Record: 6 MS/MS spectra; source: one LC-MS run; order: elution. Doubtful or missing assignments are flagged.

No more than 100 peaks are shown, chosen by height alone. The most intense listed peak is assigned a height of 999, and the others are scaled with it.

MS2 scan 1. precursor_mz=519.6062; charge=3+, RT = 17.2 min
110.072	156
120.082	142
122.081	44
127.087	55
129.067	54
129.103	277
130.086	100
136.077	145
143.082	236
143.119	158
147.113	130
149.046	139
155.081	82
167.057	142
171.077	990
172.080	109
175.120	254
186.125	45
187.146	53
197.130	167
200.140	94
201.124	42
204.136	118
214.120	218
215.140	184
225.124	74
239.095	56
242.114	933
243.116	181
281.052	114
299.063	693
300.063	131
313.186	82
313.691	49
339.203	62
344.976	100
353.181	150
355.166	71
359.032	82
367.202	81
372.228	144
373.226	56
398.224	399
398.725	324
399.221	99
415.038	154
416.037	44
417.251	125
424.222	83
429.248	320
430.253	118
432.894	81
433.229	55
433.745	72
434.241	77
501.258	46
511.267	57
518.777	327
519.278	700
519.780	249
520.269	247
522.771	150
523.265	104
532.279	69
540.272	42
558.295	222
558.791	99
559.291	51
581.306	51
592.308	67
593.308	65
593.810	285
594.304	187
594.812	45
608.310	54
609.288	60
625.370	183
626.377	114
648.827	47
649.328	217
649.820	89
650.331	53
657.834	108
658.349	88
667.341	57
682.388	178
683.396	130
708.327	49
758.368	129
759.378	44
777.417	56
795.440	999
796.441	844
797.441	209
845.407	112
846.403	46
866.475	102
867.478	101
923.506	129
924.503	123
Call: [Carbamidomethyl]-GGLGGKM[Oxidation]NSGPPGLGGK (very weak, 25%); or GGLGGK[Carbamidomethyl]M[Oxidation]NSGPPGLGGK (very weak, 15%)
Localization is not certain.
Fragment assignments under the best match:
147.113: y1+
204.136: y2+
625.370: y7+
313.186: y7++
682.388: y8+
608.310: y13++
648.827: b14++
129.103: y1-H2O+
130.086: y1-NH3+
186.125: y2-H2O+
313.691: y7++ M+1
626.377: y7+ M+1
683.396: y8+ M+1

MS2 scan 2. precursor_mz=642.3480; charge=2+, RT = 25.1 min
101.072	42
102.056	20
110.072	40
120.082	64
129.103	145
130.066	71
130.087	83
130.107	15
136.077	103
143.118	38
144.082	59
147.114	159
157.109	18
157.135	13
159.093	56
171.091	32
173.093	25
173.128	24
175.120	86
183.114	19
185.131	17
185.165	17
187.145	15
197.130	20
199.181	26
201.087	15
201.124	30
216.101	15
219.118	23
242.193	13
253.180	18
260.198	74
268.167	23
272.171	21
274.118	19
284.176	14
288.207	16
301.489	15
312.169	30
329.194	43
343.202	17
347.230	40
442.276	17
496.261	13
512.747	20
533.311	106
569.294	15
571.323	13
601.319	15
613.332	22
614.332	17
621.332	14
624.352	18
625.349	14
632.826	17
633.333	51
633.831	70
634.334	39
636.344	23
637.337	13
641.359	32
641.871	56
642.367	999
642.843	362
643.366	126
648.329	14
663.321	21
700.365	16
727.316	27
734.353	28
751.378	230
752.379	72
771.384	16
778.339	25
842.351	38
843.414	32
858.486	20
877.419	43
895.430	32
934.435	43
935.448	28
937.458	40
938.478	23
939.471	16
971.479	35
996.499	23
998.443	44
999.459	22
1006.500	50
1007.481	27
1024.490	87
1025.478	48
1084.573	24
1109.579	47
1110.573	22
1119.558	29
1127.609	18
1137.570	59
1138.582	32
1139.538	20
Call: RPD[Carbamidomethyl]PIDWSLK (moderate, 70%); or [Carbamidomethyl]-RPDPIDWSLK (very weak, 15%)
Localization is not certain.
Fragment assignments under the best match:
147.114: y1+
260.198: y2+
347.230: y3+
533.311: y4+
648.329: y5+
858.486: y7+
636.344: b5+
751.378: b6+
937.458: b7+
1024.490: b8+
512.747: b8++
1137.570: b9+
569.294: b9++
129.103: y1-H2O+
130.087: y1-NH3+
1109.579: y9-H2O+
734.353: b6-NH3+
1007.481: b8-NH3+
1119.558: b9-H2O+
996.499: a8+
633.333: precursor-H2O++
633.831: precursor-NH3++
159.093: imm. W
130.107: y1-H2O+ M+1
634.334: precursor-NH3++ M+1
752.379: b6+ M+1
1138.582: b9+ M+1

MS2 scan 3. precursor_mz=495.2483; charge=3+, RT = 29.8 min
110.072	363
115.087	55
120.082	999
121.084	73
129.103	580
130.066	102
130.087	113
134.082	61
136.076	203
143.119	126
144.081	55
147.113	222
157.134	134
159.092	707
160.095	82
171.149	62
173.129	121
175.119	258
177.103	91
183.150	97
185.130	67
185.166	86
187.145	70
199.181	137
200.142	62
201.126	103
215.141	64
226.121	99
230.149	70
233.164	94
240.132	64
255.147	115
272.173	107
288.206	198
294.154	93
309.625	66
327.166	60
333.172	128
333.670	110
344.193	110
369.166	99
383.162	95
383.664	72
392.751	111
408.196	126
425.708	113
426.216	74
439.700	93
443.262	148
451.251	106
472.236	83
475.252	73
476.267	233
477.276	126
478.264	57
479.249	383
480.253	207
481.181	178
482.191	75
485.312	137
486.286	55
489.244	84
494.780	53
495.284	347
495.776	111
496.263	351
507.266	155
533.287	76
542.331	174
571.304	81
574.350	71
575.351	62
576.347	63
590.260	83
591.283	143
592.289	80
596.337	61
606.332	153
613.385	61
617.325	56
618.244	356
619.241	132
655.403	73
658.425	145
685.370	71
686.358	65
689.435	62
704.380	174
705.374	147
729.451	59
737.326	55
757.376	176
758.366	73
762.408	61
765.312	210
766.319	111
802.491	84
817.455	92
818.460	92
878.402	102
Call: [Formyl]-EWHHFLVVNM[Oxidation]K (strong, 85%)
Fragment assignments:
147.113: y1+
294.154: y2+
408.196: y3+
507.266: y4+
606.332: y5+
481.181: b3+
618.244: b4+
309.625: b4++
765.312: b5+
383.162: b5++
878.402: b6+
439.700: b6++
489.244: b7++
129.103: y1-H2O+
130.087: y1-NH3+
344.193: y3-CH4SO+
443.262: y4-CH4SO+
542.331: y5-CH4SO+
802.491: y7-CH4SO+
110.072: imm. H
120.082: imm. F
159.092: imm. W
121.084: imm. F M+1
160.095: imm. W M+1
383.664: b5++ M+1
766.319: b5+ M+1

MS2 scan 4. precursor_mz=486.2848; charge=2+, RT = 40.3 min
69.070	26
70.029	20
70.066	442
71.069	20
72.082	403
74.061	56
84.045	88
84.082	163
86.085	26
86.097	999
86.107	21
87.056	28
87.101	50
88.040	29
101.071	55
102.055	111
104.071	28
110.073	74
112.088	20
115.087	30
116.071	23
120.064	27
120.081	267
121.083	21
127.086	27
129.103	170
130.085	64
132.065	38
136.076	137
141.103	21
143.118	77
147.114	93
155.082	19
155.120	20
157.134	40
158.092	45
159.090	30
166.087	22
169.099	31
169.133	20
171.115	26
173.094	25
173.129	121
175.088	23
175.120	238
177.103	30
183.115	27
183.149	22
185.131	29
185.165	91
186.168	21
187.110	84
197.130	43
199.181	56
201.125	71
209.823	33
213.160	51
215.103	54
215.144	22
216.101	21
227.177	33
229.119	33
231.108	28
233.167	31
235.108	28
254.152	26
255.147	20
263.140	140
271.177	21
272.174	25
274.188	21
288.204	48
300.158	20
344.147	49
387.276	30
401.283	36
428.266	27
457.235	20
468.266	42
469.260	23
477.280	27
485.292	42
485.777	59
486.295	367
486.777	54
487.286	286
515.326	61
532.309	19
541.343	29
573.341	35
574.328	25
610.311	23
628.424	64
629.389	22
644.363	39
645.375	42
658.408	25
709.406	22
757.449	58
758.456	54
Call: DDLLNLLR (weak, 50%); or [Formyl]-SVELQLVR (very weak, 10%)
The evidence is split between these peptides.
Fragment assignments under the best match:
175.120: y1+
288.204: y2+
401.283: y3+
515.326: y4+
628.424: y5+
344.147: b3+
457.235: b4+
158.092: y1-NH3+
271.177: y2-NH3+
88.040: a1+
477.280: precursor-H2O++
86.097: imm. L/I
87.056: imm. N
112.088: imm. R-NH3
87.101: imm. L/I M+1

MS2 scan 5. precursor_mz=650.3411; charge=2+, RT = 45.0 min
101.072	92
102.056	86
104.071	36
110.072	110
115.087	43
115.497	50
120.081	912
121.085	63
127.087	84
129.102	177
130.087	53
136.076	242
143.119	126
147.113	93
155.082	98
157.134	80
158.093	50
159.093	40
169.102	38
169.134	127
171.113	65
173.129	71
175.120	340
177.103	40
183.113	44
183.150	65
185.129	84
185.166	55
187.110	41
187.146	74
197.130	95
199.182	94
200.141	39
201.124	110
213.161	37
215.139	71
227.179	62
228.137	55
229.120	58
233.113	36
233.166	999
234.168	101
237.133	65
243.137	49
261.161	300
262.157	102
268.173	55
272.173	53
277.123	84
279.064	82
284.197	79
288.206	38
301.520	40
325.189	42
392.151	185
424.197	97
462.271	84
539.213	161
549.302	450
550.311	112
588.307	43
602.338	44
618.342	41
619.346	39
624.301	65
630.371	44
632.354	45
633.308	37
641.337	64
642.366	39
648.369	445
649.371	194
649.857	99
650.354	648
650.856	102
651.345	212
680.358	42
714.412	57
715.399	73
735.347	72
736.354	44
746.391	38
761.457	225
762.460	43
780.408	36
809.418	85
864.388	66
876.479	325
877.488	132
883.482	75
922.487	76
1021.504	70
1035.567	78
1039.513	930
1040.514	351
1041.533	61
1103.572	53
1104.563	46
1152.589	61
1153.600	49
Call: FIM[Dioxidation]DLVSSLSR (strong, 90%)
Fragment assignments:
175.120: y1+
262.157: y2+
462.271: y4+
549.302: y5+
648.369: y6+
761.457: y7+
876.479: y8+
1039.513: y9+
1152.589: y10+
261.161: b2+
424.197: b3+
539.213: b4+
158.093: y1-NH3+
630.371: y6-H2O+
1021.504: y9-H2O+
233.166: a2+
641.337: precursor-H2O++
173.129: internal-SL-CO
183.113: internal-SL-H2O
185.166: internal-LV-CO
187.110: internal-VS
201.124: internal-SL
213.161: internal-LV
229.120: internal-DL
277.123: internal-IM[Dioxidation]
279.064: internal-M[Dioxidation]D
392.151: internal-IM[Dioxidation]D
120.081: imm. F
121.085: imm. F M+1
234.168: a2+ M+1
649.371: y6+ M+1
762.460: y7+ M+1
877.488: y8+ M+1
1040.514: y9+ M+1
1153.600: y10+ M+1

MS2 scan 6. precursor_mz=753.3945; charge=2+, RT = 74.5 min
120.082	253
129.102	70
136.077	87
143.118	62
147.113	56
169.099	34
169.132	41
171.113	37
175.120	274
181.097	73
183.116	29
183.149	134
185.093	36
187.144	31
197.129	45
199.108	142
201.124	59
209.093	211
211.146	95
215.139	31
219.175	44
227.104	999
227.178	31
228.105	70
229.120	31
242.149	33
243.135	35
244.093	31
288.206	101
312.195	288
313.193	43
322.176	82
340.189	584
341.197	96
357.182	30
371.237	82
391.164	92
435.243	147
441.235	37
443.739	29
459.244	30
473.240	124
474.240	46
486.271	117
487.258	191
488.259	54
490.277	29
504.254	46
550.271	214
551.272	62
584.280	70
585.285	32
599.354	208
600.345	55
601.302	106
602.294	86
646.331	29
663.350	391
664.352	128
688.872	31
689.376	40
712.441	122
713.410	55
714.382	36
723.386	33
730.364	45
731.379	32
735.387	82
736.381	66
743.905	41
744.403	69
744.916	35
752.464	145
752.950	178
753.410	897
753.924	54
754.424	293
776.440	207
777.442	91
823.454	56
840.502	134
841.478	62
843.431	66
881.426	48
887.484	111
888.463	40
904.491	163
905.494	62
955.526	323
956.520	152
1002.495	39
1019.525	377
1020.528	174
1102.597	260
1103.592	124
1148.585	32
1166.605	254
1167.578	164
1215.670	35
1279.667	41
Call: [Formyl]-TPLFDQIIDM[Oxidation]LR (strong, 90%)
Fragment assignments:
175.120: y1+
288.206: y2+
435.243: y3+
550.271: y4+
663.350: y5+
776.440: y6+
904.491: y7+
1019.525: y8+
1166.605: y9+
1279.667: y10+
688.872: y11++
227.104: b2+
340.189: b3+
487.258: b4+
602.294: b5+
843.431: b7+
486.271: y4-CH4SO+
599.354: y5-CH4SO+
646.331: y5-NH3+
712.441: y6-CH4SO+
840.502: y7-CH4SO+
887.484: y7-NH3+
955.526: y8-CH4SO+
1002.495: y8-NH3+
1102.597: y9-CH4SO+
1148.585: y9-H2O+
209.093: b2-H2O+
322.176: b3-H2O+
584.280: b5-H2O+
199.108: a2+
312.195: a3+
183.149: internal-PL-CO
201.124: internal-ID-CO
211.146: internal-PL
227.178: internal-II
229.120: internal-ID
242.149: internal-QI
244.093: internal-DQ
357.182: internal-DQI
391.164: internal-FDQ
473.240: internal-PLFD
601.302: internal-PLFDQ
120.082: imm. F
228.105: b2+ M+1
474.240: internal-PLFD M+1
488.259: b4+ M+1
551.272: y4+ M+1
585.285: b5-H2O+ M+1
664.352: y5+ M+1
689.376: y11++ M+1
777.442: y6+ M+1
905.494: y7+ M+1
1020.528: y8+ M+1
1103.592: y9-CH4SO+ M+1

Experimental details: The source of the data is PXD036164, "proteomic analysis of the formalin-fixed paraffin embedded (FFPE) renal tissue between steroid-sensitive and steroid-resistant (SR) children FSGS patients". Species sampled: Homo sapiens. Experimental condition: material: kidney biopsy, formalin-fixed paraffin-embedded; clinical group: focal segmental glomerulosclerosis (children). The proteins underwent trypsin digestion. Mass spectrometer: Q Exactive HF. Fragmentation method: HCD.